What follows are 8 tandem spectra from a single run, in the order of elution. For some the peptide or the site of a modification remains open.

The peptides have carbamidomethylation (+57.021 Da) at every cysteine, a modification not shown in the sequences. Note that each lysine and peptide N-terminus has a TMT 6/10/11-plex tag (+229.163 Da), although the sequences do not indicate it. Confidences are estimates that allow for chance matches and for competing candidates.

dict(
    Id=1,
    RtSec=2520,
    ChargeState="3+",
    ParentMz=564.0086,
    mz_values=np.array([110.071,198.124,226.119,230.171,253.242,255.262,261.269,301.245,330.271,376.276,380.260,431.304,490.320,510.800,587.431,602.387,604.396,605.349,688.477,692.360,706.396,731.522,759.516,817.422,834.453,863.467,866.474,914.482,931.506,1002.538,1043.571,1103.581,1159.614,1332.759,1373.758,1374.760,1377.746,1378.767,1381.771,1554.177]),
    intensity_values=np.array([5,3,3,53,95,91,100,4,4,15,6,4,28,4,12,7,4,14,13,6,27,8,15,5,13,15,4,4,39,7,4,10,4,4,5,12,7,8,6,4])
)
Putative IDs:
  KTAPQTDNK - almost certain, 99%
Backbone bonds with an ion: 8 of 8
Neutral mass: 1689.004 Da
Peak labels: 230.17 (cleaved tag) | 931.51 (y6) | 490.32 (y2) | 706.40 (y4) | 759.52 (b3) | 376.28 (y1) | 605.35 (y3) | 688.48 (b2) | 834.45 (y5) | 587.43 (b1) | 1103.58 (y8) | 731.52 (a3) | 1002.54 (y7) | 380.26 (b3++) | 817.42 (y5-NH3) | 914.48 (y6-NH3)

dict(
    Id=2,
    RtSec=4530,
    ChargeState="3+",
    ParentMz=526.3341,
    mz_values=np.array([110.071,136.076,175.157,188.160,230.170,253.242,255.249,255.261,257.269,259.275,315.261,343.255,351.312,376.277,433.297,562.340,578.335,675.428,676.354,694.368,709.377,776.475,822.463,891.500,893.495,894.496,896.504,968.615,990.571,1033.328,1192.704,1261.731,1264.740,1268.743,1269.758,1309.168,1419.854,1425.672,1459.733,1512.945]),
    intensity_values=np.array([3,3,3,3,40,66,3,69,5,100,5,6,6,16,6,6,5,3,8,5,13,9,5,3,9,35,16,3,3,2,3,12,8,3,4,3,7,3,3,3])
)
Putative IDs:
  KVDTLEGK - highly likely, 90%
Backbone bonds with an ion: 7 of 7
Neutral mass: 1575.980 Da
Peak labels: 230.17 (cleaved tag) | 376.28 (y1) | 776.48 (y5) | 562.34 (y3) | 433.30 (y2) | 891.50 (y6) | 675.43 (y4) | 990.57 (y7)

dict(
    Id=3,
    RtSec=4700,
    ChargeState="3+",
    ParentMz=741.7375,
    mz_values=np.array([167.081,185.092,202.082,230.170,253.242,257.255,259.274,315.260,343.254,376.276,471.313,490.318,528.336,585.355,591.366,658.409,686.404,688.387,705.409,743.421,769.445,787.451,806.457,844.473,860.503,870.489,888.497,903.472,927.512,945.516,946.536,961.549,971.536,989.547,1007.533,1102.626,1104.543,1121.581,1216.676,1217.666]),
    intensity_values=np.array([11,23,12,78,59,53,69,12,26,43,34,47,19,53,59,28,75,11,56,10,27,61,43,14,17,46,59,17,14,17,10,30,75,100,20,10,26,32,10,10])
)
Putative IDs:
  IQGGTTTTINSNTNTNK - almost certain, 99%
Backbone bonds with an ion: 15 of 16
Neutral mass: 2222.191 Da
Peak labels: 989.55 (b8) | 230.17 (cleaved tag) | 686.40 (b5) | 971.54 (b8-H2O) | 787.45 (b6) | 591.37 (y3) | 888.50 (b7) | 705.41 (y4) | 585.36 (b4) | 490.32 (y2) | 870.49 (b7-H2O) | 376.28 (y1) | 806.46 (y5) | 471.31 (b2) | 1121.58 (y8) | 961.55 (a8) | 658.41 (a5) | 769.45 (b6-H2O) | 1104.54 (y8-NH3) | 343.25 (b1) | 1007.53 (y7) | 528.34 (b3) | 860.50 (a7) | 903.47 (y6-NH3) | 202.08 (internal NS) | 315.26 (a1) | 688.39 (y4-NH3) | 1102.63 (b9) | 1216.68 (b10)

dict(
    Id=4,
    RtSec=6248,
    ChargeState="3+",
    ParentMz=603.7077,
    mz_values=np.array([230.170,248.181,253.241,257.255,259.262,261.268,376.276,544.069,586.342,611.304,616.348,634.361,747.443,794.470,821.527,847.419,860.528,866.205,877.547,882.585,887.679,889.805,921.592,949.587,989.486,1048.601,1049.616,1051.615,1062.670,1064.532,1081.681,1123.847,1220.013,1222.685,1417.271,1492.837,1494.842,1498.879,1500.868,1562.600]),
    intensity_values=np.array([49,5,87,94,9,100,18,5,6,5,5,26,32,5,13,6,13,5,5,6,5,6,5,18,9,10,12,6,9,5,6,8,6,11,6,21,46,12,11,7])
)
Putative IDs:
  KYAQIIEEK - almost certain, 99%
Backbone bonds with an ion: 6 of 8
Neutral mass: 1808.101 Da
Peak labels: 230.17 (cleaved tag) | 747.44 (y4) | 634.36 (y3) | 376.28 (y1) | 949.59 (b4) | 860.53 (y5) | 821.53 (b3) | 1222.69 (y8) | 1062.67 (b5) | 921.59 (a4) | 616.35 (y3-H2O)

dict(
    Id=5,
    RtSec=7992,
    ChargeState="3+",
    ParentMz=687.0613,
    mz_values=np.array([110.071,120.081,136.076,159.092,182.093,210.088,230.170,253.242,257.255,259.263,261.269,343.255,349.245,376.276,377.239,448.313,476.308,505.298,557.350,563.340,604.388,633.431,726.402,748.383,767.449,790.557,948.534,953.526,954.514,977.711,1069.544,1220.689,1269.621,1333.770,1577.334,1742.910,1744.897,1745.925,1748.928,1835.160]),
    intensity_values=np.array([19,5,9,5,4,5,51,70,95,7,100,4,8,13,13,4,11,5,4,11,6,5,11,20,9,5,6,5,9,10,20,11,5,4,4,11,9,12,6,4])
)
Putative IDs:
  FVSYLDDAEGKK - almost certain, 99%
Backbone bonds with an ion: 9 of 11
Neutral mass: 2058.162 Da
Peak labels: 230.17 (cleaved tag) | 1069.54 (b7) | 377.24 (b1) | 376.28 (y1) | 726.40 (b4) | 563.34 (b3) | 1220.69 (y7) | 476.31 (b2) | 954.51 (b6) | 136.08 (Y immonium) | 349.25 (a1) | 120.08 (F immonium) | 790.56 (y3) | 1269.62 (b9) | 448.31 (a2) | 1333.77 (y8)

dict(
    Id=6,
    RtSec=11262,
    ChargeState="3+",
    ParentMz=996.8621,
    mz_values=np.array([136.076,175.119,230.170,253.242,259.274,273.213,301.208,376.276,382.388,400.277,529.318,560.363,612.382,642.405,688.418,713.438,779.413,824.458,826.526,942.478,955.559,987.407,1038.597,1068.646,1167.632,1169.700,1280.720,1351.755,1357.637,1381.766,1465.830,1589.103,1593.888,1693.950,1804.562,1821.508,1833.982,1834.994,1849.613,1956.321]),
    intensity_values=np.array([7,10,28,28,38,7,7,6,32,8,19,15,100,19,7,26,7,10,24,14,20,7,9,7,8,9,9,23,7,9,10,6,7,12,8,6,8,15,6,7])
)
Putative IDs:
  SYIEGYQASQADAVVFAGLTGAPSK - about even, 60%
Neutral mass: 2987.564 Da
Peak labels: 230.17 (cleaved tag) | 560.36 (y3) | 942.48 (b6) | 136.08 (Y immonium) | 688.42 (y5) | 779.41 (b5) | 376.28 (y1)

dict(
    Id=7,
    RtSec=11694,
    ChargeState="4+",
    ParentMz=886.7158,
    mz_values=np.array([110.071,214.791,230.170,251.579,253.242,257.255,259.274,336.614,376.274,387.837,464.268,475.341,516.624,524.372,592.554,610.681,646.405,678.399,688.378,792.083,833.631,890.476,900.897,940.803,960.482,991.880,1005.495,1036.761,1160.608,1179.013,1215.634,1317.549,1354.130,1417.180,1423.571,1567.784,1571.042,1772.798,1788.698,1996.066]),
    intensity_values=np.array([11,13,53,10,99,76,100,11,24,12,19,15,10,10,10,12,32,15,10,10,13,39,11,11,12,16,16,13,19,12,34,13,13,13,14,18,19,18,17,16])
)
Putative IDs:
  FSLTLRDDQYESFLDRLPLDEDGNVK - highly likely, 90%
Backbone bonds with an ion: 8 of 25
Neutral mass: 3542.834 Da
Peak labels: 230.17 (cleaved tag) | 890.48 (y6) | 1215.63 (y9) | 646.41 (y4) | 376.27 (y1) | 1160.61 (b8-NH3) | 464.27 (b2) | 1005.50 (y7) | 678.40 (b4) | 475.34 (y2)

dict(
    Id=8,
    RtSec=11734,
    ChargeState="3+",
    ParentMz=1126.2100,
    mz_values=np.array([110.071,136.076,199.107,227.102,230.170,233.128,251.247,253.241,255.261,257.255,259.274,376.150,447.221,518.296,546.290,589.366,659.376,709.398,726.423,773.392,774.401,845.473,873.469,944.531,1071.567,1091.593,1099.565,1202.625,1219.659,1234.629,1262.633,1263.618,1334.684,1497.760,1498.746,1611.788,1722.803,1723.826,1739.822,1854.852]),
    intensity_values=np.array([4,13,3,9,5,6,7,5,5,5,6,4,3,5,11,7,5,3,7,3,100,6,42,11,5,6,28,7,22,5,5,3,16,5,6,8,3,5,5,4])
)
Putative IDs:
  GCVLDVPEYPYDQNYDQFAFHSLLTR - almost certain, 99%
Backbone bonds with an ion: 15 of 25
Neutral mass: 3375.608 Da
Peak labels: 774.40 (b5) | 873.47 (b6) | 1099.57 (b8) | 1219.66 (y10) | 1334.68 (y11) | 136.08 (Y immonium) | 546.29 (b3) | 944.53 (y8) | 227.10 (internal PE) | 1611.79 (y13) | 589.37 (y5) | 1202.63 (y10-NH3) | 726.42 (y6) | 1091.59 (y9) | 845.47 (a6) | 659.38 (b4) | 1234.63 (a9) | 1071.57 (a8) | 518.30 (a3) | 1262.63 (b9) | 230.17 (cleaved tag) | 1497.76 (y12) | 376.15 (internal PYD) | 110.07 (H immonium) | 447.22 (b2) | 199.11 (internal PE-CO) | 709.40 (y6-NH3)

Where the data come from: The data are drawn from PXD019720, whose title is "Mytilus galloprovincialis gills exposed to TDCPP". Sample origin: Mytilus galloprovincialis. Gill proteins extracted in urea/thiourea/CHAPS, pooled (4 gills), acetone-precipitated, reduced, alkylated, trypsin-digested, TMT6plex-labelled, high-pH reversed-phase fractionated (8 fractions); nanoLC-MS/MS on an LTQ Orbitrap Elite. The digestion used trypsin. The data come from LTQ Orbitrap Elite.